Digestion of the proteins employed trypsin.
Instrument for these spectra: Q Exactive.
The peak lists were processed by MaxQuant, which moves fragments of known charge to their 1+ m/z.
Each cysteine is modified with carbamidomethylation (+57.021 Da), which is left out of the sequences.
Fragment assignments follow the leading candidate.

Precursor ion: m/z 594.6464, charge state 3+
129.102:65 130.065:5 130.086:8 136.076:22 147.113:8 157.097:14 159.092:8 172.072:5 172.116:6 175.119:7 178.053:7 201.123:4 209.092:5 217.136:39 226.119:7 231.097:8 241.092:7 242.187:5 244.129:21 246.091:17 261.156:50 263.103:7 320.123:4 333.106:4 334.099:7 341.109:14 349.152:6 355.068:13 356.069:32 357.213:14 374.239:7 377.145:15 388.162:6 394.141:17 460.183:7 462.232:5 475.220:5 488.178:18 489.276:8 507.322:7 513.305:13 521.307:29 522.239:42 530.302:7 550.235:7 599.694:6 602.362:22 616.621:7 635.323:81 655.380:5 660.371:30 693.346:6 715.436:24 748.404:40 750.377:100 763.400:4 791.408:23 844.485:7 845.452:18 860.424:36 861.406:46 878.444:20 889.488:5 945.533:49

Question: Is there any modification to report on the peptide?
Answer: Yes: carbamylation on the N-terminus.

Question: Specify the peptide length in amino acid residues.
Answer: Peptide length = 15 residues.

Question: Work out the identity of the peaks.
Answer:
mz,ion
147.11,y1 +K
261.16,y2 +N
374.24,y3 +I
521.31,y4 +F
750.38,y7 +GGD
878.44,y8 +Q
635.32,y11++ +FMI
157.10,b1 +[Carbamyl]-I
513.31,b4 +IKD
660.37,b5 +F
791.41,b6 +M
130.09,y1-NH3
244.13,y2-NH3
357.21,y3-NH3
860.42,y8-H2O
861.41,y8-NH3
129.10,a1
242.19,a2
263.10,int DF
320.12,int GDF
377.15,int GGDF
394.14,int DFM
522.24,int KDFM

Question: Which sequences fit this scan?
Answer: [Carbamyl]-IIKDFMIQGGDFINK
How sure: 0.90

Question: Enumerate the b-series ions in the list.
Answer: b1, b4, b5 and b6.

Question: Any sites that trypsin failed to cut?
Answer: The count is 1, after K3.

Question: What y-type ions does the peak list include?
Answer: y1, y2, y3, y4, y7, y8 and y11.

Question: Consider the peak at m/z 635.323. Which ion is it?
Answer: The peak at m/z 635.323 belongs to y11++, i.e. the last 11 residues (FMIQGGDFINK), charge 2+.